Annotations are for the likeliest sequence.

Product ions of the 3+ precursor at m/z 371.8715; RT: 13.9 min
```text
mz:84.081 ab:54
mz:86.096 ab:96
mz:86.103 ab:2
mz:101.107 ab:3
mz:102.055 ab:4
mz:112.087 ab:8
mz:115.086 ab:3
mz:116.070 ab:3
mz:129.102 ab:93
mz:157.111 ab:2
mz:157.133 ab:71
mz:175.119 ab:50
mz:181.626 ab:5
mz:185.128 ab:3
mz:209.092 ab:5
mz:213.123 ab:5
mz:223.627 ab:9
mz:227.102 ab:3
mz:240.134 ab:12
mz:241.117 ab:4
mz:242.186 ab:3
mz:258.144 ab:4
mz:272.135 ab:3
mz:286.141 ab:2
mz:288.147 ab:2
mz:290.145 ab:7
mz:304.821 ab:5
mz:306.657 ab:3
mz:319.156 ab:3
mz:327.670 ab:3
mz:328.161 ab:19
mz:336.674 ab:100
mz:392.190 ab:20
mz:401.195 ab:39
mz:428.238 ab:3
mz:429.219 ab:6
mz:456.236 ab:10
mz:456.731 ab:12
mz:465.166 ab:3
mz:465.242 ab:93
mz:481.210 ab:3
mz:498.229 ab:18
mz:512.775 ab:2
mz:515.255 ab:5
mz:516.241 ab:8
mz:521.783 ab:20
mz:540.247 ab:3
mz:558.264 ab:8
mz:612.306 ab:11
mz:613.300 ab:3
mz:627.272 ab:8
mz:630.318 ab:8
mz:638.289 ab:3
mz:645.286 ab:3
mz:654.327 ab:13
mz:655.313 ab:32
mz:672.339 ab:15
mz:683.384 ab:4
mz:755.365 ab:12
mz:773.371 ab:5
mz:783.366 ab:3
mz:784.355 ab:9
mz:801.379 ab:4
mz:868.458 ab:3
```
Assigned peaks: y5²⁺ 336.674, immonium L/I 86.096, y7²⁺ 465.242, a2 157.133, immonium K-NH3 84.081, y1 175.119, y6²⁺ 401.195, y5-NH3 655.313, y6-H2O²⁺ 392.190, y8²⁺ 521.783, y5-NH3²⁺ 328.161, internal-PERD 498.229, y5 672.339, y5-H2O 654.327, y7-NH3²⁺ 456.731, internal-KE-H2O 240.134, y7-H2O²⁺ 456.236, y3²⁺ 223.627, y6-NH3 784.355, immonium R-NH3 112.087, y4-NH3 558.264, y2 290.145, y3-NH3 429.219, internal-EP-H2O 209.092, b4-NH3²⁺ 213.123, internal-KE 258.144, immonium E 102.055, y6 801.379, internal-LK 242.186, b2 185.128, immonium K 101.107, internal-EP 227.102, y2-H2O 272.135, y6-H2O 783.366, y3-H2O 428.238, y5-H2O²⁺ 327.670, y8-H2O²⁺ 512.775, y4²⁺ 288.147
Call: ALKEPERDR
Probability correct: 99%
PTMs: none | Elemental formula: C46H80N16O16 | Monoisotopic mass: 1112.5938 Da | Mass error: -1.0 ppm | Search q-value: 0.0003 | Order not fixed by the main ion series: none

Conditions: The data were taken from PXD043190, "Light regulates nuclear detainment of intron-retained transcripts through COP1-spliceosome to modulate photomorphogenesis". The sample was taken from Arabidopsis thaliana. Digest: trypsin. The peptide ions were fragmented by HCD; the mass spectrometer was Orbitrap Fusion.